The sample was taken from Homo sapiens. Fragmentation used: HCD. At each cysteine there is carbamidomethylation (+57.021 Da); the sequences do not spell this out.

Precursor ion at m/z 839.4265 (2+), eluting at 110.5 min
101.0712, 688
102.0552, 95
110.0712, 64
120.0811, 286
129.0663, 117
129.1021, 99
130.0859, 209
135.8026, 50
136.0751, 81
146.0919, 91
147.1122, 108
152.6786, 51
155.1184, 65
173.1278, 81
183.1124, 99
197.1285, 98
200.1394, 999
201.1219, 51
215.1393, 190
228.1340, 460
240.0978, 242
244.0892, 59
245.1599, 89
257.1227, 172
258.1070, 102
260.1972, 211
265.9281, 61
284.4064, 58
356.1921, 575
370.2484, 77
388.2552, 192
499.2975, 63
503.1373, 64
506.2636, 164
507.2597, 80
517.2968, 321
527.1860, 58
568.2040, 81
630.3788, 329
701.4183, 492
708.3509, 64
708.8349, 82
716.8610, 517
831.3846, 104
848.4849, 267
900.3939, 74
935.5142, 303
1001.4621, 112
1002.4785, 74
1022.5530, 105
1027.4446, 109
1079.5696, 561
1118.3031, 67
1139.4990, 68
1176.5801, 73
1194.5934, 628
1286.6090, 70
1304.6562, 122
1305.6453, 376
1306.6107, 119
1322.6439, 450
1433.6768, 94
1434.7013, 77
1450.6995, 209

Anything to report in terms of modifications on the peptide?
Negative.

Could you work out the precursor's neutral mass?
1676.838 Da [(m/z − 1.00728) × 2].

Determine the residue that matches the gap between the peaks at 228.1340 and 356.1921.
Between the peaks lies a gap of 128.0581, matching glutamine (Q), for which the residue mass is 128.0586.

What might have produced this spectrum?
1. NLQQDGSSFALEQLK (very high)

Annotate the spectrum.
200.14: a2, 101.07: Imm-Q, 1194.59: y11, 356.19: b3, 1079.57: y10, 716.86: y13-H2O++, 701.42: y6, 228.13: b2, 1322.64: y12, 630.38: y5, 517.30: y4, 935.51: y8, 120.08: Imm-F, 848.48: y7, 240.10: int(EQ-H2O), 260.20: y2, 1450.70: y13, 130.09: y1-NH3, 388.26: y3, 257.12: int(QQ), 1304.66: y12-H2O, 147.11: y1, 1022.55: y9, 258.11: int(EQ), 129.10: y1-H2O, 102.06: Imm-E, 1433.68: y13-NH3, 1176.58: y11-H2O

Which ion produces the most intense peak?
The identity of the m/z 200.1394 peak is a2: the first 2 residues (NL), charge 1+, minus CO.

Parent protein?
3-hydroxyisobutyryl-CoA hydrolase, mitochondrial (HIBCH, Q6NVY1), residues 283 to 297.

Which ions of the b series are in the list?
b2 and b3.